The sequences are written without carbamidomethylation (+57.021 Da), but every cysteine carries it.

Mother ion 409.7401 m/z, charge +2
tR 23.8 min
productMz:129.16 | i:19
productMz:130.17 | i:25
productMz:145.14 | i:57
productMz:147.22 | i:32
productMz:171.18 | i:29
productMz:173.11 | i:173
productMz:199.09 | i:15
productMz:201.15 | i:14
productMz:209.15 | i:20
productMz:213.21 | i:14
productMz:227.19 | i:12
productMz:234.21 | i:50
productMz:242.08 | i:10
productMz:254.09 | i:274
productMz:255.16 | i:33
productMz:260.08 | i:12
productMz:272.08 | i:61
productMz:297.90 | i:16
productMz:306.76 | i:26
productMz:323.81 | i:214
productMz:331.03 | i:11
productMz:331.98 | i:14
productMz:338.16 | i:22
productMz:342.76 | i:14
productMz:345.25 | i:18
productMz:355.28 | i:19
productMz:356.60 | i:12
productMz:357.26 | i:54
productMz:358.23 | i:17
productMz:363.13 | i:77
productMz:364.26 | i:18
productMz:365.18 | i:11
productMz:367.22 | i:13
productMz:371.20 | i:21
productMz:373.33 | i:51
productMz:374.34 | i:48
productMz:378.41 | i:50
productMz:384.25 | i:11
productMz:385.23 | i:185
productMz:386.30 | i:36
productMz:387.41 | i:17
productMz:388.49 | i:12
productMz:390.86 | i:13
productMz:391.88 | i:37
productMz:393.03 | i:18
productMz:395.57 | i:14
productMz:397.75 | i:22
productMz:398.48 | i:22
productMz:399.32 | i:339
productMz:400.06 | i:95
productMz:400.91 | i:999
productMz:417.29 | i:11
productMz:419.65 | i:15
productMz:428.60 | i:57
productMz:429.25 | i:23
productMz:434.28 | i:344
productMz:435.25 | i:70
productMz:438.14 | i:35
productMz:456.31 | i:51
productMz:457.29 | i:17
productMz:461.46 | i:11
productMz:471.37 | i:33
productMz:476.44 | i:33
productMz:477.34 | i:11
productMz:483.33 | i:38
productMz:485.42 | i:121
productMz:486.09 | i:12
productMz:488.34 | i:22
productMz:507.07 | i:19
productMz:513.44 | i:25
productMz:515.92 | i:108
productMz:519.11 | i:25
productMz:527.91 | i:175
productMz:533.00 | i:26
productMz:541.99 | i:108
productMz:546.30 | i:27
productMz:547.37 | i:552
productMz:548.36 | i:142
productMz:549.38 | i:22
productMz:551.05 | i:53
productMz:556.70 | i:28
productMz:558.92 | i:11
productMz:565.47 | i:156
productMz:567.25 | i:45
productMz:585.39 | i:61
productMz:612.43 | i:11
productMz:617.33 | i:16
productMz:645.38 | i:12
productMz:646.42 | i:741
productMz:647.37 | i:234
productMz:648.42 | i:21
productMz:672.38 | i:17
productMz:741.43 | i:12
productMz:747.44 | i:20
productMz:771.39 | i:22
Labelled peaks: y1 147.22, y2 234.21, y3 363.13, y4 434.28, y5 547.37, y6 646.42, y6 2+ 323.81, y7 747.44, b2 173.11, b4 385.23, b5 456.31, b6 585.39, y1-NH3 130.17, b3-H2O 254.09, b6-H2O 567.25, a2 145.14, a4 357.26, prec-H2O 2+ 400.91, y3 13C 364.26, b4 13C 386.30, y4 13C 435.25, b5 13C 457.29, y5 13C 548.36, y6 13C 647.37
Putative IDs:
* ATVLAESK, confident, 99%
Modifications: none
Elemental formula: C35H63N9O13
Theoretical neutral mass: 817.4545 Da
Precursor error: +13.6 ppm
Share of listed intensity explained: 64%
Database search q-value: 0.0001
Observed mass: 817.466 Da

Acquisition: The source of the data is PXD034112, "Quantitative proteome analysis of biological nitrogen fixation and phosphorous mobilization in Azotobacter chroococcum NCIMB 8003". Label-free quantitative proteomics of the free-living diazotroph Azotobacter chroococcum grown under nitrogen-fixing (diazotrophic) and/or phosphorus-mobilizing conditions. Cells were sampled at matched growth and consumption rates to compare proteome changes between conditions. The dataset was later reanalysed to test how statistical methods affect functional enrichment. Experimental condition: organism: Azotobacter chroococcum; strain: NCIMB 8003; material: cells. The digestion used trypsin. The instrument was Orbitrap Fusion, and the fragmentation method was CID. Fragment masses are of low resolution, good to about 0.5 m/z.